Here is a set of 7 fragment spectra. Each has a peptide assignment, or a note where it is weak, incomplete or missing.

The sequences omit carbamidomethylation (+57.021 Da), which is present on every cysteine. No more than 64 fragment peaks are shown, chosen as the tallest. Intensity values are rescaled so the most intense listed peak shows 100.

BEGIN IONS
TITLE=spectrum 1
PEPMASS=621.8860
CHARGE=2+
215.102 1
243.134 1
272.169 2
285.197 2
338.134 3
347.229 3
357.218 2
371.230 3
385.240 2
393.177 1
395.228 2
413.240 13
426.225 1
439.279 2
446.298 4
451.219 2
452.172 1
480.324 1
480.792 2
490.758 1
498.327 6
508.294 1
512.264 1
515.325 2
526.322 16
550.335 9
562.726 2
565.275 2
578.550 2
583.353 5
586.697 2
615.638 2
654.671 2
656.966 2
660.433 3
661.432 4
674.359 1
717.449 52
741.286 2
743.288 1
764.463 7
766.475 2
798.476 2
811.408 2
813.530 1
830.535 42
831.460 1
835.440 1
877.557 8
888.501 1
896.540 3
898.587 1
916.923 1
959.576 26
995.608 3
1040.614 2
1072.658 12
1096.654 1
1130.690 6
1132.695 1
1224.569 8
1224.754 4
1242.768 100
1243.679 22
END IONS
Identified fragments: 1242.77 [precursor+] | 717.45 [y6+] | 830.54 [y7+] | 959.58 [y8+] | 526.32 [b5+] | 413.24 [b4+] | 1072.66 [y9+] | 498.33 [a5+] | 583.35 [b6+] | 446.30 [y4+] | 896.54 [b8+] | 660.43 [y5+] | 371.23 [internal GK(hib)V] | 995.61 [b9+] | 347.23 [y3+] | 395.23 [b4-H2O+] | 1096.65 [b10+] | 243.13 [internal LE]
Match: LGLELGK(hib)VVTK [90%]
Chemical formula: C57H103N13O17
Share of listed intensity explained: 69%
Cleavages seen: 9 of 10
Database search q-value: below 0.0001

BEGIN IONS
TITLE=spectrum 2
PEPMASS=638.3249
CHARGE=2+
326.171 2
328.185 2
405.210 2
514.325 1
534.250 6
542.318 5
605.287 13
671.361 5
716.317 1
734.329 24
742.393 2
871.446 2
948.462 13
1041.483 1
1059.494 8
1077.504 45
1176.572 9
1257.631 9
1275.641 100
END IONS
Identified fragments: 1275.64 [precursor+] | 1077.50 [y8+] | 734.33 [y6+] | 948.46 [y7+] | 605.29 [y5+] | 1176.57 [y9+] | 1059.49 [y8-H2O+] | 534.25 [y4+] | 542.32 [b4+] | 671.36 [b5+] | 742.39 [b6+] | 405.21 [y3+] | 328.19 [b3+] | 871.45 [b7+] | 716.32 [y6-H2O+] | 514.33 [a4+]
Match: VVEK(hib)EAETER [90%]
Chemical formula: C53H90N14O22
Share of listed intensity explained: 95%
Cleavages seen: 7 of 9
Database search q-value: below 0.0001

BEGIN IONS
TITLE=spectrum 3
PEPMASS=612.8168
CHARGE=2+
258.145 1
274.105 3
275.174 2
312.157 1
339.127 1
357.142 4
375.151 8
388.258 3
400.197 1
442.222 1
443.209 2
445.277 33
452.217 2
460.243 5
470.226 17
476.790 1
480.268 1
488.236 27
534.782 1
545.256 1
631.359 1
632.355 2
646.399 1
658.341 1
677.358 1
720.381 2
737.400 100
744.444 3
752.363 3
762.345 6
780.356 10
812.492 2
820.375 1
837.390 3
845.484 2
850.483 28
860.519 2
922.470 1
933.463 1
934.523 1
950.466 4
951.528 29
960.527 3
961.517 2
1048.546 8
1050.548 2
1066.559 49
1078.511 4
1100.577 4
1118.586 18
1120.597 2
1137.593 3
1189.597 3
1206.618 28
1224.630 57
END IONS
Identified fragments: 737.40 [y5+] | 1224.63 [precursor+] | 1066.56 [y8+] | 951.53 [y7+] | 850.48 [y6+] | 488.24 [b5+] | 470.23 [b5-H2O+] | 375.15 [b4+] | 1048.55 [y8-H2O+] | 460.24 [a5+] | 1078.51 [b9+] | 357.14 [b4-H2O+] | 950.47 [b8+] | 274.11 [b3+] | 1137.59 [y9+] | 837.39 [b7+] | 388.26 [y3+] | 275.17 [y2+] | 720.38 [y5-NH3+] | 258.15 [y2-NH3+] | 922.47 [a8+]
Match: SADTLWYIQK [75%]; or another sequence or form [25%]

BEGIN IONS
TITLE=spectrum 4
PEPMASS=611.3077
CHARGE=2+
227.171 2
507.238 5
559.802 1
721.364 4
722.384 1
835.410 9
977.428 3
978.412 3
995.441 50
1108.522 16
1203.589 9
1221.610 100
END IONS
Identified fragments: 1221.61 [precursor+] | 995.44 [y7+] | 1108.52 [y8+] | 835.41 [y6+] | 507.24 [y4+] | 721.36 [y5+] | 977.43 [y7-H2O+] | 978.41 [y7-NH3+] | 227.17 [b2+]
Match: ILCNK(hib)CATR [90%]
Chemical formula: C49H88N16O16S2
Share of listed intensity explained: 94%
Cleavages seen: 5 of 8
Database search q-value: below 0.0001

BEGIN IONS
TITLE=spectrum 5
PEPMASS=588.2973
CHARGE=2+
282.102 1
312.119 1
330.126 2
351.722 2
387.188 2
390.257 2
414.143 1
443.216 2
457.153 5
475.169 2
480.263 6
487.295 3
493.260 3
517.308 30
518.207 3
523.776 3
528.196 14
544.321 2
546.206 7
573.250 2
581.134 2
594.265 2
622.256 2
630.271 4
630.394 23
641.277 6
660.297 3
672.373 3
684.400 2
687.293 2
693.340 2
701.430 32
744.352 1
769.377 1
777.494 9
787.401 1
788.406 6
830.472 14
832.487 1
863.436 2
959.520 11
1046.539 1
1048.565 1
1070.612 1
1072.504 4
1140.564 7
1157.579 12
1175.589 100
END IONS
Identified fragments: 1175.59 [precursor+] | 701.43 [y5+] | 517.31 [y3+] | 630.39 [y4+] | 528.20 [b5-H2O+] | 830.47 [y6+] | 959.52 [y7+] | 546.21 [b5+] | 641.28 [b6-H2O+] | 480.26 [y7++] | 457.15 [b4-H2O+] | 518.21 [a5+] | 523.78 [y8++] | 475.17 [b4+] | 443.22 [internal EEAL] | 684.40 [y5-NH3+] | 1046.54 [y8+]
Match: ESEEALQK(hib)R [85%]; or another sequence or form [15%]
Chemical formula: C48H82N14O20
Share of listed intensity explained: 75%
Cleavages seen: 6 of 8
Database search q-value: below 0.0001

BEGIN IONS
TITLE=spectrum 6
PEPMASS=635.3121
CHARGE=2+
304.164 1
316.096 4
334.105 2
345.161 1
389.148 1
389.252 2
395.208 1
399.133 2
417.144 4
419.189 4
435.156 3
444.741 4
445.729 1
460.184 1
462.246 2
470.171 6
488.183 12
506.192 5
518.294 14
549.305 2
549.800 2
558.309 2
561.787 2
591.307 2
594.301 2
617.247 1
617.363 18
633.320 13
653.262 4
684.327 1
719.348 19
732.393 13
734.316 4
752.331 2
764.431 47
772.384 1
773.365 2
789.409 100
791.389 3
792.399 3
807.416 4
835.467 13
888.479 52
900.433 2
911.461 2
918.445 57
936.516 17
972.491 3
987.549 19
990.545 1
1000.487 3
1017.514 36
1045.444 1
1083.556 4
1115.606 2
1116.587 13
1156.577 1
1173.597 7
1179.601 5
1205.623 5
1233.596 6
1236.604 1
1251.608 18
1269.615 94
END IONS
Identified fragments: 1269.62 [precursor+] | 764.43 [y5+] | 617.36 [y4+] | 936.52 [y7+] | 518.29 [y3+] | 835.47 [y6+] | 488.18 [b5-H2O+] | 506.19 [b5+] | 417.14 [b4-H2O+] | 653.26 [b6+] | 316.10 [b3-H2O+] | 1083.56 [y8+] | 734.32 [b7-H2O+] | 435.16 [b4+] | 752.33 [b7+] | 389.25 [y2+] | 334.11 [b3+] | 561.79 [y9-H2O++]
Match: EGM(ox)TAFVEK(hib)R [90%]
Chemical formula: C54H88N14O19S
Share of listed intensity explained: 37%
Cleavages seen: 7 of 9
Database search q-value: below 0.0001

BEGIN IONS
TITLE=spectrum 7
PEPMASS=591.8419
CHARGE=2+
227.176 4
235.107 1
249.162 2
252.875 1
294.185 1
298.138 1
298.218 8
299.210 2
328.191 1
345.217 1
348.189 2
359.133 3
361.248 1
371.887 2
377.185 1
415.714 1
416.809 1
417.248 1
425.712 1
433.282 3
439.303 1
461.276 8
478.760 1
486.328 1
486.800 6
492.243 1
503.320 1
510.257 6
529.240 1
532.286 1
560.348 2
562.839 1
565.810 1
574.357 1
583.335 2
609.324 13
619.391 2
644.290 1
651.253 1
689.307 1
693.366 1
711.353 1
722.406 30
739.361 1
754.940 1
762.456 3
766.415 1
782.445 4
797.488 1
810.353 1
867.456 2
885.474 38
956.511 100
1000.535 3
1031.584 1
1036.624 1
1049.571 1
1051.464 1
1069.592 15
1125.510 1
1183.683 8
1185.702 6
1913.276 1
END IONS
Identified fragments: 956.51 [y8+] | 885.47 [y7+] | 722.41 [y6+] | 1069.59 [y9+] | 609.32 [y5+] | 461.28 [b4+] | 298.22 [b3+] | 510.26 [y4+] | 227.18 [b2+] | 433.28 [a4+] | 583.34 [precursor-NH3++] | 867.46 [y7-H2O+] | 478.76 [y8++] | 294.19 [y2+] | 235.11 [internal AY] | 574.36 [b5+] | 492.24 [y4-H2O+]
Match: LLAYIVSEFK [99%]
Chemical formula: C58H91N11O15
Share of listed intensity explained: 73%
Cleavages seen: 7 of 9
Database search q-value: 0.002

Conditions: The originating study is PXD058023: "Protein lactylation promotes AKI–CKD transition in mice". The origin of the sample is Mus musculus. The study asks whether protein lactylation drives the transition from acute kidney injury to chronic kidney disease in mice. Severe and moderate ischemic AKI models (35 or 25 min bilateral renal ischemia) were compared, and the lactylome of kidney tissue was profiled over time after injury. Enzyme: trypsin. Data were collected on timsTOF Pro. Where isotope peaks gave a fragment's charge, it was converted to its singly charged m/z.